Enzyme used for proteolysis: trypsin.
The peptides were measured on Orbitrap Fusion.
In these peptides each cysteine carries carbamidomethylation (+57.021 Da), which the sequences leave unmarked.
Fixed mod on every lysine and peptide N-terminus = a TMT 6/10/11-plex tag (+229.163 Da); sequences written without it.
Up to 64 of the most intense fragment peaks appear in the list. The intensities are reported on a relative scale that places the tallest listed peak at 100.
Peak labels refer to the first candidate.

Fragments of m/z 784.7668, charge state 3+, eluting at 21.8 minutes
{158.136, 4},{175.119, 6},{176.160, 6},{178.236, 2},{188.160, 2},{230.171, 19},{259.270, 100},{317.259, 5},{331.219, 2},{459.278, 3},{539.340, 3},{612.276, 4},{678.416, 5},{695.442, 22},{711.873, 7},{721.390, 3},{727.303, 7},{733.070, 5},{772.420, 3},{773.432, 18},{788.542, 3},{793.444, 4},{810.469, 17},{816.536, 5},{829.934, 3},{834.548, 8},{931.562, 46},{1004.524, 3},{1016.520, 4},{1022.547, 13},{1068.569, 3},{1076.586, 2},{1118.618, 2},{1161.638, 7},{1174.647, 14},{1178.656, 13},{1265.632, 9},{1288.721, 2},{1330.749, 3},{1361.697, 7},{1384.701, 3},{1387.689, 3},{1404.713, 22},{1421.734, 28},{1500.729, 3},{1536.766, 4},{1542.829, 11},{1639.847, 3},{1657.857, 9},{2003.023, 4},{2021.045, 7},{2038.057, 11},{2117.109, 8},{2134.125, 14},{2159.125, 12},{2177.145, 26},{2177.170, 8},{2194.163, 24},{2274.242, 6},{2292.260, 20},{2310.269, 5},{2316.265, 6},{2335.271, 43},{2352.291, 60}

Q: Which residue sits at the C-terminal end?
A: It is arginine (R).

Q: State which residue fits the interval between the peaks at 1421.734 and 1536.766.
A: The step is 115.032; asparagine (N) with deamidation has residue mass 115.027 and matches it.

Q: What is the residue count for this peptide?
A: The peptide is 14 residues long.

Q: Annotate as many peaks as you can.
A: 175.119: y1, 230.171: tag ion, 331.219: b1, 459.278: b2, 678.416: y3-NH3, 695.442: y3, 788.542: a3, 793.444: y4-NH3, 810.469: y4, 816.536: b3, 931.562: b4, 1022.547: y6, 1174.647: b7, 1178.656: y7, 1330.749: b8, 1404.713: y10-NH3, 1421.734: y10, 1536.766: y11, 1542.829: b10, 1639.847: b11-H2O, 1657.857: b11, 2352.291: precursor

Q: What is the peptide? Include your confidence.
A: TQKN[Deamidated]GADRPDDYKR
How sure: confident
Lower-ranked matches: n/a

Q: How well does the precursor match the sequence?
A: The error is -0.7 ppm, given a calculated m/z of 784.7673.

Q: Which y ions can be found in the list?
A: y1, y3, y4, y6, y7, y10 and y11.

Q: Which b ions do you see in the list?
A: b1, b2, b3, b4, b7, b8, b10 and b11.

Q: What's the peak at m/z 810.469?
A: For m/z 810.469, the assignment is y4: the last 4 residues (DYKR), charge 1+.